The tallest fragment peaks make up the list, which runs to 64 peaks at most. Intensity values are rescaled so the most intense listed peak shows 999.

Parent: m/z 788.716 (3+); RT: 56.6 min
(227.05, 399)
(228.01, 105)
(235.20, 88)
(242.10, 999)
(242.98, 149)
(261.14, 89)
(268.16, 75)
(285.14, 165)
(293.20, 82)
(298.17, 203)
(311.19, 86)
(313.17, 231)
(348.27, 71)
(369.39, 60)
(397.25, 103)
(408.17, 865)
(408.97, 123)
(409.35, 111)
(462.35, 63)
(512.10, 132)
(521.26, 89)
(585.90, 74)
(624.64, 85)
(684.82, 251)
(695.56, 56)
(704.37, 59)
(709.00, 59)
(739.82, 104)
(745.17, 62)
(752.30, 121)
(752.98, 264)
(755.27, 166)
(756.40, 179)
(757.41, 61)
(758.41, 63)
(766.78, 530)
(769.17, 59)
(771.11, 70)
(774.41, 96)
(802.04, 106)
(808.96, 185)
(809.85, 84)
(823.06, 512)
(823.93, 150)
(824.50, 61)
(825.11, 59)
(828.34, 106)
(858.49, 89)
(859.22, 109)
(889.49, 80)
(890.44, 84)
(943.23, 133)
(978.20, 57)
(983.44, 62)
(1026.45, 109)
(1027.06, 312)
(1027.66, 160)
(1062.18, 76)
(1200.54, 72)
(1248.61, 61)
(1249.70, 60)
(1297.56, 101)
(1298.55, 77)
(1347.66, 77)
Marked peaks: 242.10 b3 | 285.14 a4 | 311.19 y2 | 313.17 b4 | 408.17 y3 | 408.97 y3 isotope | 521.26 y4 | 585.90 y15+++ | 684.82 y18+++ | 739.82 b15-NH3++ or b15-H2O++ | 755.27 y6 | 771.11 y13++ | 824.50 b9 | 828.34 y14++ | 978.20 y17++ | 1026.45 y18++ | 1027.66 b20++ | 1062.18 y19++
Top hit: AGLAPAEVDEDGKEINPHIPEY
Est. probability: 90%
Could also be: nothing close
Elemental formula: C104H158N26O37
Calculated mass: 2363.1281 Da
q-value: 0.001
Observed mass: 2363.126 Da
Specificity: one end was not made by the enzyme
Order taken from the database: A1-L3, A6-E7, E10-N16, P17-H18, E21-Y22

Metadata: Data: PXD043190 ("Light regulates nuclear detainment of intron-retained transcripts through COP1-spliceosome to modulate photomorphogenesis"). Biological source: Arabidopsis thaliana. The digestion used trypsin. Setup: Orbitrap Fusion, HCD. Fragment tolerance: 0.5 m/z.